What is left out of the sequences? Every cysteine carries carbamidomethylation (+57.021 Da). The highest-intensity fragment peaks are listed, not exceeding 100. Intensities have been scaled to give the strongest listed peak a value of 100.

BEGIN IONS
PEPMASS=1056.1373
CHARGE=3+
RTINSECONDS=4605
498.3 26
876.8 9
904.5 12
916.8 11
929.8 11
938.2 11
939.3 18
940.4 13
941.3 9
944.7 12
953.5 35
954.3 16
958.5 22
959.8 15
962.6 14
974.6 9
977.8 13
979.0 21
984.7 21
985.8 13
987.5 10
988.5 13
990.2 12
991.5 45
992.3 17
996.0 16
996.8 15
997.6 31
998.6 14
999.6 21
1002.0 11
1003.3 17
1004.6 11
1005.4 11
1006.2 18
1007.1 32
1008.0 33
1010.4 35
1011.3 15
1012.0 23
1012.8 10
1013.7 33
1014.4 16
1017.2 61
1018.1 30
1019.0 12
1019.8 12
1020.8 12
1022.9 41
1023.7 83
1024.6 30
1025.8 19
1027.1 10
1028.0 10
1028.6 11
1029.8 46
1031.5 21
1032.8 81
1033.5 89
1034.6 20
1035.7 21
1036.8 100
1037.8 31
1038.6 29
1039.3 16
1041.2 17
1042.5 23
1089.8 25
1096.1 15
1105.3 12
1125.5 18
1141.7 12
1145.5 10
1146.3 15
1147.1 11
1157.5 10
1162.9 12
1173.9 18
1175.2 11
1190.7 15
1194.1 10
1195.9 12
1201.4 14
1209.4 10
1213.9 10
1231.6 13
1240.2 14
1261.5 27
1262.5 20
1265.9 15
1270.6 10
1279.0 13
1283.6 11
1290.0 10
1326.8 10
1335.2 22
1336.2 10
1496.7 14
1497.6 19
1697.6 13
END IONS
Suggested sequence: WALSTEDANASDPS[+79.9663]AEGTASPESDAQPLIR 40%; WALSTEDANASDPSAEGTAS[+79.9663]PESDAQPLIR 30%; WALSTEDANASDPSAEGT[+79.9663]ASPESDAQPLIR 20%
The doubt is over which residue is modified.
From protein: Cytospin-B (Specc1, Q5SXY1); Protein's organism: Mus musculus; Neutral mass: 3165.390 Da
Ion assignments, taking the likeliest candidate:
498.3 → y4+
953.5 → y18++
977.8 → b19++
988.5 → b9+
1023.7 → prec-H3PO4+++
1028.6 → y9+
1125.5 → y10+
1240.2 → y24++
1261.5 → b12+
1262.5 → b12+ isotope
1283.6 → y12+
1496.7 → b29++

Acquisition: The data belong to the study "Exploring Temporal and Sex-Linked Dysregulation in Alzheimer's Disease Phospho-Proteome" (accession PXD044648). Sample origin: Mus musculus. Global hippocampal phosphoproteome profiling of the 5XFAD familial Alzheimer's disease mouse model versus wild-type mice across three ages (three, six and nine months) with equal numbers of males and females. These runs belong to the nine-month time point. Sample conditions: material: hippocampus; time: 9 months of age; extract: TiO2-enriched phosphopeptides. Digestion protease: trypsin. Spectra were recorded on LTQ Orbitrap Elite using CID fragmentation. Fragments were measured at unit resolution, so match them within 0.5 m/z.